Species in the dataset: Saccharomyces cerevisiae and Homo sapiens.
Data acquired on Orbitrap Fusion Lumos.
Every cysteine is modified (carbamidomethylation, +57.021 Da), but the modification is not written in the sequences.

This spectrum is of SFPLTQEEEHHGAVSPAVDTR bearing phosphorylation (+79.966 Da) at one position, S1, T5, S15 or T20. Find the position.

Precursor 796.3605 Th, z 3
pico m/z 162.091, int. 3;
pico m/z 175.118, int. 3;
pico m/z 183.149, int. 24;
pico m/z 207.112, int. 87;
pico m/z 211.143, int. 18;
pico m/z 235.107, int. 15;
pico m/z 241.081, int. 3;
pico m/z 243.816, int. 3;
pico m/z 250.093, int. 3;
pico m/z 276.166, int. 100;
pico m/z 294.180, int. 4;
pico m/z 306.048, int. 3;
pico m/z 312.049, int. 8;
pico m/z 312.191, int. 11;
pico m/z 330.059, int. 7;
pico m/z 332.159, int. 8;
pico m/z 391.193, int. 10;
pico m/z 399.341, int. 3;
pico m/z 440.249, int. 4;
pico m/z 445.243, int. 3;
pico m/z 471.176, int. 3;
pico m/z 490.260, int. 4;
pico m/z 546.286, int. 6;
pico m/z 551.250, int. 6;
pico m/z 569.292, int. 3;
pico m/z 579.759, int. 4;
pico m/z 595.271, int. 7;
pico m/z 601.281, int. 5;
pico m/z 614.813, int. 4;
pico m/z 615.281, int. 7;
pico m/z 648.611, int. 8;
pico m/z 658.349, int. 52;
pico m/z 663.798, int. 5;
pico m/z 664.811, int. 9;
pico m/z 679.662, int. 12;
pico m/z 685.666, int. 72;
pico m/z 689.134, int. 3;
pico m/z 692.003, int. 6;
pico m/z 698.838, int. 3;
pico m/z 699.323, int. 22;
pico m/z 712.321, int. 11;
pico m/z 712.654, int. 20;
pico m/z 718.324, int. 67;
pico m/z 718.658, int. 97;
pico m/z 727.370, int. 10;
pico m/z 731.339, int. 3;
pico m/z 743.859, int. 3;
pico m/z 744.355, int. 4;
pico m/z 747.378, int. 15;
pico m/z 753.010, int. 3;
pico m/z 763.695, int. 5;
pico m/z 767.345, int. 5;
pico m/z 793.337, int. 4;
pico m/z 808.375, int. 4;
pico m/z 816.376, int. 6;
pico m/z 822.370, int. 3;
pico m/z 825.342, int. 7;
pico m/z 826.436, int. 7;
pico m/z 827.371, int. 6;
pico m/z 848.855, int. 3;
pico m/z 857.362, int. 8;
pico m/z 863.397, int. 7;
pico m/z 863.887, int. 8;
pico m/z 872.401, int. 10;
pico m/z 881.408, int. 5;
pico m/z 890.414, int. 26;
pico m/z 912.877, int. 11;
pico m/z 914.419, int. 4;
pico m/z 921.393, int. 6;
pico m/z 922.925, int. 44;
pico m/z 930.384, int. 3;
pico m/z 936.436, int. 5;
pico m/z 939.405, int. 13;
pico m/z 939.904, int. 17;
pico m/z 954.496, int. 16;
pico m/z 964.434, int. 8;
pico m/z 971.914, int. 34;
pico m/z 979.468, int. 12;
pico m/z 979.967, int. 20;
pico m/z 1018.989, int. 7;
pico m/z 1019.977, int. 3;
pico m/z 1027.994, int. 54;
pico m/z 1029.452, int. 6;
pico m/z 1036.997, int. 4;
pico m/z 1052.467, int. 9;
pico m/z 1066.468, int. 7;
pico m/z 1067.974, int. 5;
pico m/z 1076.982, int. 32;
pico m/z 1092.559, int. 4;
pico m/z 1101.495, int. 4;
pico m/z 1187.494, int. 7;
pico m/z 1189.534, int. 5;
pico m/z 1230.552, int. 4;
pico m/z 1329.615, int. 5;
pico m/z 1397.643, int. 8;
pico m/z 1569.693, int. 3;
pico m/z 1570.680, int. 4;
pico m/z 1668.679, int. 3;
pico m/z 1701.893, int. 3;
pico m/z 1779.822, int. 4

site: S15 | peptide: SFPLTQEEEHHGAVS[Phospho]PAVDTR. The evidence from y2 at 276.166, y3 at 391.193 and y6 at 658.349 fits S15 and not T20. The fragment evidence, y7 at 825.342, y15²⁺ at 857.362 and y10 at 1052.467, agrees with S15 but not with T5. ion(s): b2 at 235.107, y17²⁺ at 971.914 and y19²⁺ at 1076.982 | fits: S15 | does not fit: S1.

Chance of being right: 0.99
Marked peaks:
175.118,y1
276.166,y2
391.193,y3
490.260,y4
658.349,y6
825.342,y7
1052.467,y10
1189.534,y11
595.271,y11²⁺
663.798,y12²⁺
857.362,y15²⁺
921.393,y16²⁺
971.914,y17²⁺
1076.982,y19²⁺
718.324,y19³⁺
767.345,y20³⁺
235.107,b2
332.159,b3
445.243,b4
546.286,b5
727.370,y7-H3PO4
826.436,y8-H3PO4
954.496,y10-H3PO4
614.813,y12-H3PO4²⁺
743.859,y14-H3PO4²⁺
808.375,y15-H3PO4²⁺
848.855,y15-NH3²⁺
872.401,y16-H3PO4²⁺
912.877,y16-NH3²⁺
922.925,y17-H3PO4²⁺
979.468,y18-H3PO4²⁺
1027.994,y19-H3PO4²⁺
1067.974,y19-H2O²⁺
914.419,b8-H2O
816.376,b15-H3PO4²⁺
207.112,a2
763.695,p-H3PO4³⁺
183.149,int. PL-CO
211.143,int. PL
294.180,int. PLT-H2O
312.191,int. PLT
440.249,int. PLTQ
569.292,int. PLTQE
718.658,y19³⁺ iso1
744.355,y14-H3PO4²⁺ iso1
979.967,y18-H3PO4²⁺ iso1